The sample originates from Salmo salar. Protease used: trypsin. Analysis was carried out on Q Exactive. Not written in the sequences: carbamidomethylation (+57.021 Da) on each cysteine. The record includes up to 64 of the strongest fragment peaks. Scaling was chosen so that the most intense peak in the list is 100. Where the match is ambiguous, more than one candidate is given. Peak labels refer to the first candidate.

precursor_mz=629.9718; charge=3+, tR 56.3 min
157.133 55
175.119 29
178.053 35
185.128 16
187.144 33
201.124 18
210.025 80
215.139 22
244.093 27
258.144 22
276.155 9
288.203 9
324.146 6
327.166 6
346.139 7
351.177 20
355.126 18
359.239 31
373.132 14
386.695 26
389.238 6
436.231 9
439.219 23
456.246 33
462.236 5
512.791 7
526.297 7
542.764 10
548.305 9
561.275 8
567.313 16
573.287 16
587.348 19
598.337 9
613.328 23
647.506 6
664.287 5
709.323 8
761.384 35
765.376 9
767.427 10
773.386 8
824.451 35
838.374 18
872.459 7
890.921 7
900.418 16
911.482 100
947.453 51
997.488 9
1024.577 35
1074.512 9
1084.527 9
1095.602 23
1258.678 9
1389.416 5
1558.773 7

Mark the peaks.
y2: 276.155
y3: 439.219
y4: 567.313
y6: 767.427
y7: 824.451
y8: 911.482
y8^2+: 456.246
y9: 1024.577
y9^2+: 512.791
y10: 1095.602
y10^2+: 548.305
y11: 1258.678
y2-H2O: 258.144
y16-NH3^2+: 900.418
b4-NH3: 355.126
internal ENE: 373.132

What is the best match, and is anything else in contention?
* AGENEEYAISGSLKYEK (prob. 99%)
Probable second peptide in the scan: ALNHHQAFSDIINRYPDHLEK, charge 4, m/z 630.32; its peaks: b2 185.128, y3 389.238, b4 436.231, y4 526.297, b5 573.287